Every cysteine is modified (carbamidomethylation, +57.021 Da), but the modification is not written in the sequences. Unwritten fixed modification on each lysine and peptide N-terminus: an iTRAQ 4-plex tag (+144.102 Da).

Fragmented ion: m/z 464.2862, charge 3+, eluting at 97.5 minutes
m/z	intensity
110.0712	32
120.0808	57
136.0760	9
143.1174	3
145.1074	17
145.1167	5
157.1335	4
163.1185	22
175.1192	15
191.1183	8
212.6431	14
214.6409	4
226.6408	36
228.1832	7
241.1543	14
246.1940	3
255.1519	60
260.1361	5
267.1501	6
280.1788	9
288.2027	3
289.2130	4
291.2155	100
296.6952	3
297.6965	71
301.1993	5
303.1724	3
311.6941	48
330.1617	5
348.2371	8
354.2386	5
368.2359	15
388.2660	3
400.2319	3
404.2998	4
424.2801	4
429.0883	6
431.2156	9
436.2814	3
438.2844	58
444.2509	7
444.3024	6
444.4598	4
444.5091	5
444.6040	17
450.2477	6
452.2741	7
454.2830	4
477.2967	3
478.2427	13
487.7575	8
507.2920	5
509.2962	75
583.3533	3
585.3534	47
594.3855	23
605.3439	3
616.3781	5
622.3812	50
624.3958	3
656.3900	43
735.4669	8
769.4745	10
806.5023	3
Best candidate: LGHGLLAFFK
Certainty: 99%
Modifications: only the fixed ones
Calculated mass: 1389.8376 Da
Backbone bonds with an ion: 7 of 9
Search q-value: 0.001
From protein: Calpain-5 (CAPN5, O15484)
Taxon: Homo sapiens
Order not fixed by the main ion series: L1-H3
Fragment annotation: [(291.2155, "y1"), (509.2962, "b4"), (255.1519, "b4++"), (438.2844, "y2"), (120.0808, "imm F"), (622.3812, "b5"), (311.6941, "b5++"), (585.3534, "y3"), (656.3900, "y4"), (226.6408, "b3++"), (110.0712, "imm H"), (594.3855, "a5"), (145.1074, "cleaved tag"), (368.2359, "b6++"), (769.4745, "y5"), (735.4669, "b6"), (452.2741, "b3"), (424.2801, "a3"), (806.5023, "b7")]

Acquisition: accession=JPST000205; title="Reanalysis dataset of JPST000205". Sample organism: Homo sapiens. Conditions of this sample: strain: HCT116; material: cells; health: colorectal cancer; itraq mix: metastatic clone (116, 117) vs non-metastatic parent clone (114, 115). Protein digestion was performed with trypsin. The data come from LTQ Orbitrap Velos.